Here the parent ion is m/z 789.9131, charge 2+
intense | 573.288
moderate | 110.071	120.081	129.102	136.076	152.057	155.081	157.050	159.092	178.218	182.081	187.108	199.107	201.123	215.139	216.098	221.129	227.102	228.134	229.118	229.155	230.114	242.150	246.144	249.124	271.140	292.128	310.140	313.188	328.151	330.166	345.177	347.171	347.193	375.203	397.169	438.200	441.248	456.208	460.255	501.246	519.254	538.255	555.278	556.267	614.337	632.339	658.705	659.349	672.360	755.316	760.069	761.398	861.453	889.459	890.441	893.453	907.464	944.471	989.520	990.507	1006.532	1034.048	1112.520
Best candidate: TFAQALQFVPETQV [confident]
Precursor mass error: +1.7 ppm
Matched intensity: 65%
Bond coverage: 7 of 13
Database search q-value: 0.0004
Neutral mass: 1577.812 Da
Labelled peaks: {"y5": 573.288, "int(TQ)": 230.114, "int(PETQ)": 456.208, "int(PET)": 328.151, "int(PE)": 227.102, "y5-H2O": 555.278, "b8": 907.464, "y2-H2O": 228.134, "y2-NH3": 229.118, "imm(F)": 120.081, "y3": 347.193, "int(PET-H2O)": 310.140, "b2": 249.124, "a2": 221.129, "y2": 246.144, "b6": 632.339, "b9-NH3": 989.520, "int(LQ)": 242.150, "b5-H2O": 501.246, "int(ALQF)": 460.255, "y3-NH3": 330.166, "b8-H2O": 889.459, "b9": 1006.532, "y6": 672.360, "int(FAQ)": 347.171, "b8-NH3": 890.441, "b6-H2O": 614.337, "b5": 519.254, "int(PE-CO)": 199.107, "int(QAL)": 313.188, "int(AQA)": 271.140, "y5-NH3": 556.267, "int(QFV)": 375.203, "int(QALQ)": 441.248}

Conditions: The sample was prepared from Homo sapiens. Experimental condition: extract: HLA-I bound peptides (immunoprecipitation). The spectra come from peptides that were not subjected to protease digestion. MS instrument: Orbitrap Fusion Lumos | fragmentation: HCD.